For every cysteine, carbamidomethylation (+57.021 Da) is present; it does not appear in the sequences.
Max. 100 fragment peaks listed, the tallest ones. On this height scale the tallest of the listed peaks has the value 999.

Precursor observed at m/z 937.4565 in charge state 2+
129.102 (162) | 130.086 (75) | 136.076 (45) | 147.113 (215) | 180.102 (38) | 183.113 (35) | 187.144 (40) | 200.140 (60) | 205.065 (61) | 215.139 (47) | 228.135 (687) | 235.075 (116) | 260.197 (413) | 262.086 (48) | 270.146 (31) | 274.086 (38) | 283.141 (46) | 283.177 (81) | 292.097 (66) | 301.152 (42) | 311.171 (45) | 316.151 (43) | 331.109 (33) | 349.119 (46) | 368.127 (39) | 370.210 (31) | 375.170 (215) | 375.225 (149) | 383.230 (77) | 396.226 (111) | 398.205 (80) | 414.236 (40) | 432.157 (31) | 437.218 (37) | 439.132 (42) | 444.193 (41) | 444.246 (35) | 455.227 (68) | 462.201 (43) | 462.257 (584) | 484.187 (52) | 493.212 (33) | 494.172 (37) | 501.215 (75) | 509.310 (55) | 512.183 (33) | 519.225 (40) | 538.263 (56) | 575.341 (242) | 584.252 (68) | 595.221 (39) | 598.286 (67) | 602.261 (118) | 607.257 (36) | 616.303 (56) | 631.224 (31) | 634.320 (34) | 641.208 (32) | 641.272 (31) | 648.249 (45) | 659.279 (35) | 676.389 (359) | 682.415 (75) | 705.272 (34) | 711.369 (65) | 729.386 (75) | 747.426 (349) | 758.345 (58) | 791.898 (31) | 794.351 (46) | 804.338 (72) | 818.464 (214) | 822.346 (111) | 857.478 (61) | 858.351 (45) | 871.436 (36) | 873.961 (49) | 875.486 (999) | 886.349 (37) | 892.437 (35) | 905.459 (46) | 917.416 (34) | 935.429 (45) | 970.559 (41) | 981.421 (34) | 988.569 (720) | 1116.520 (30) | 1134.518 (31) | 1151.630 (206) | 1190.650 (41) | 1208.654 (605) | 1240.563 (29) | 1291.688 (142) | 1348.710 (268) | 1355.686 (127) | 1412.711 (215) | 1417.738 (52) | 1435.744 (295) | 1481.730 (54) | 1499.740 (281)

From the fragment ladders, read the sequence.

The uncharged mass of the precursor at m/z 937.4565 (2+) is 1872.898 Da.

y ladder, starting at 19.018 for water plus a proton, read from the C-terminus:
y1 147.113: +128.095 = K
y2 260.197: +113.084 = L/I
y3 375.225: +115.028 = D
y4 462.257: +87.032 = S
y5 575.341: +113.084 = L/I
y6 676.389: +101.048 = T
y7 747.426: +71.037 = A
y8 818.464: +71.038 = A
y9 875.486: +57.022 = G
y10 988.569: +113.083 = L/I
y11 1151.630: +163.061 = Y
y12 1208.654: +57.024 = G
y13 1355.686: +147.032 = M(+15.99)
Remaining mass between the last y ion and MH+: 518.22 = an unassigned stretch

For the b series, read from the N-terminus and start from a proton (1.007):
b? 228.135: +227.128 = possibly A + R, or L/I + N, or Q + V (order not shown)
b? 375.170: +147.035 = M(+15.99)
b? 462.201: +87.031 = S
b? 519.225: +57.024 = G
b? 886.349: +367.124 = an unassigned stretch

Partial sequence: <227.128>M[+15.9949]SGM[+15.9949]GYLGAATLSDLK. Leu and Ile weigh the same, so both are written L.

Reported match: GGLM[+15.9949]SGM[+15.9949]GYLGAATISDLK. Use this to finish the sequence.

Gap 227.128 -> GGL (227.127)
Whole peptide: calculated 1872.896 Da, measured 1872.898.

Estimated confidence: 99%
Assigned peaks: y1-H2O at 129.102, y1-NH3 at 130.086, immonium Y at 136.076, y1 at 147.113, internal TI-CO at 187.144, a3 at 200.140, internal GM[+15.9949] at 205.065, internal TI at 215.139, b3 at 228.135, internal M[+15.9949]S at 235.075, y2 at 260.197, internal GM[+15.9949]G at 262.086, internal M[+15.9949]SG-H2O at 274.086, internal M[+15.9949]SG at 292.097, internal GAAT at 301.152, b4-CH4SO at 311.171, internal ISD at 316.151, internal SGM[+15.9949]G at 349.119, internal M[+15.9949]GY at 368.127, b4 at 375.170, y3 at 375.225, b5-CH4SO at 398.205, internal M[+15.9949]SGM[+15.9949] at 439.132, b5-H2O at 444.193, y4-H2O at 444.246, b6-CH4SO at 455.227, b5 at 462.201, y4 at 462.257, b6-H2O at 501.215, b6 at 519.225, y5 at 575.341, b7-CH4SO at 602.261, b7-H2O at 648.249, b8-CH4SO at 659.279, y6 at 676.389, b8-H2O at 705.272, y7 at 747.426, y8 at 818.464, b9-CH4SO at 822.346, y9-H2O at 857.478, a9 at 858.351, y17-H2O^2 at 871.436, y9 at 875.486, b9 at 886.349, precursor-CH4SO^2 at 905.459, b10-CH4SO at 935.429, y10-H2O at 970.559, b10-H2O at 981.421, y10 at 988.569, b13-CH4SO at 1134.518, y11 at 1151.630, y12-H2O at 1190.650, y12 at 1208.654, y13-CH4SO at 1291.688, y14-CH4SO at 1348.710, y13 at 1355.686, y15-CH4SO at 1435.744